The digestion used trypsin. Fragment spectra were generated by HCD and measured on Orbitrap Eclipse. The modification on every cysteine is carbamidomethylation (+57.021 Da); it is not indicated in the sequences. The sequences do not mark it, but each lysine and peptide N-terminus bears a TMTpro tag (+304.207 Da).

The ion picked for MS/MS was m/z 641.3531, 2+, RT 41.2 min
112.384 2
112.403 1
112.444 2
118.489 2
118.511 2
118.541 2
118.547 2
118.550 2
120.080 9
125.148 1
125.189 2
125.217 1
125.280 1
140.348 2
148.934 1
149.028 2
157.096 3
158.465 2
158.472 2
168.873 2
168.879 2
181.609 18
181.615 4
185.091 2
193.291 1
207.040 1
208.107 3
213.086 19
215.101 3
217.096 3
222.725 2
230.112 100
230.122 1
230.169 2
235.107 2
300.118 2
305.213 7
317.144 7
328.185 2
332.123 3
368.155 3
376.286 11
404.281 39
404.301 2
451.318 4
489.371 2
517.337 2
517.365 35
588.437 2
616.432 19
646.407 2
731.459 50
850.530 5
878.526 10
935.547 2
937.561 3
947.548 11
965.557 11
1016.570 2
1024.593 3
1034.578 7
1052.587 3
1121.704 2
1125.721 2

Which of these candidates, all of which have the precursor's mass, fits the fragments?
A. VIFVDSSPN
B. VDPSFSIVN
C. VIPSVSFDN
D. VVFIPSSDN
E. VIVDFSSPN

Chosen: E (VIVDFSSPN). Number of matched b and y ions: 7 for A, 1 for B, 2 for C, 1 for D and 9 for E.

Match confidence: confident, 99%
Peaks accounted for: 230.112 y2; 731.459 b4; 404.281 b1; 517.365 b2; 213.086 y2-NH3; 616.432 b3; 965.557 b6; 376.286 a1; 947.548 b6-H2O; 878.526 b5; 120.080 Imm-F; 1034.578 b7-H2O; 317.144 y3; 305.213 intact tag; 850.530 a5; 1024.593 a7; 1052.587 b7; 215.101 internal-VD; 937.561 a6; 217.096 internal-FS-H2O; 157.096 internal-SP-CO; 235.107 internal-FS; 489.371 a2; 185.091 internal-SP; 588.437 a3; 300.118 y3-NH3; 328.185 internal-IVD